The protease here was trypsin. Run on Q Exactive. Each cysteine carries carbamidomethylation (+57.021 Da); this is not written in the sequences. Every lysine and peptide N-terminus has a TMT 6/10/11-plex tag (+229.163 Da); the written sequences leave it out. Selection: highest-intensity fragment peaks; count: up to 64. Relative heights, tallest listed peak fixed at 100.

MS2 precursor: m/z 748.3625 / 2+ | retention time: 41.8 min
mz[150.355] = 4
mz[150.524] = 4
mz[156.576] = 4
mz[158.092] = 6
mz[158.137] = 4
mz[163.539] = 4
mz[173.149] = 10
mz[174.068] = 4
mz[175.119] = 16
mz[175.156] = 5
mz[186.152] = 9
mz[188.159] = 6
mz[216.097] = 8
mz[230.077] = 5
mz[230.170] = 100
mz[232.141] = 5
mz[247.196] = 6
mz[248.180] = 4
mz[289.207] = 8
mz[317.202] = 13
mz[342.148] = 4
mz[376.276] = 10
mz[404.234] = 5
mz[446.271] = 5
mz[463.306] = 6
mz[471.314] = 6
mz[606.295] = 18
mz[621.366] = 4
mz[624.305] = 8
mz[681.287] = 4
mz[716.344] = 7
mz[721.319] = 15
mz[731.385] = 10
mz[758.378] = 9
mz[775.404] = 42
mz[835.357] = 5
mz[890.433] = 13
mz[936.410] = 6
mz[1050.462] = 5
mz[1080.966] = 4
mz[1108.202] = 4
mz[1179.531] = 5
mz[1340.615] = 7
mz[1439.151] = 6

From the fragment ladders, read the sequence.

The precursor, m/z 748.3625 with charge state 2+, has neutral mass 1494.710 Da.

y ladder, read from the C-terminal end, beginning with water plus a proton (19.018):
y1 175.119: +156.101 = R
y2 232.141: +57.022 = G
y4 446.271: +214.130 = a gap (could be L/I + T, in either order)
y? 775.404: +329.133 = a gap, not read here
y? 890.433: +115.029 = perhaps D
y? 1179.531: +289.098 = a gap, not read here
Delta mass, final y ion to intact peptide (MH+): 316.19 = S with the terminal +229.16

b ions, from the N-terminus, starting at a proton (1.007):
b1 317.202: +316.195 = S with the terminal +229.16
b2 404.234: +87.032 = S
b4 606.295: +202.061 = a gap (could be A + M, or D + S, in either order)
b5 721.319: +115.024 = perhaps D
b6 835.357: +114.038 = N
b7 936.410: +101.053 = T
b8 1050.462: +114.052 = N

That gives SS<gap 202.061><gap 115.024>NTN<gap 214.130>GR; these steps do not settle the rest.

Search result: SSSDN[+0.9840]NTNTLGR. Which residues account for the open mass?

Gap 202.061 -> SD (202.059)
Gap 115.024 -> N[+0.9840] (115.027)
Gap 214.130 -> TL (214.132)
Peptide mass: 1494.711 Da (calculated).

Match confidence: 0.99
Ions assigned:
ion	m/z
whole tag	230.17
y7	775.40
b4	606.30
y1	175.12
b5	721.32
y8	890.43
b1	317.20
y7-NH3	758.38
internal NT	216.10
a1	289.21
b7	936.41
y1-NH3	158.09
y4	446.27
y11	1179.53
b6	835.36
y2	232.14
internal N[+0.9840]N	230.08
b8	1050.46
b2	404.23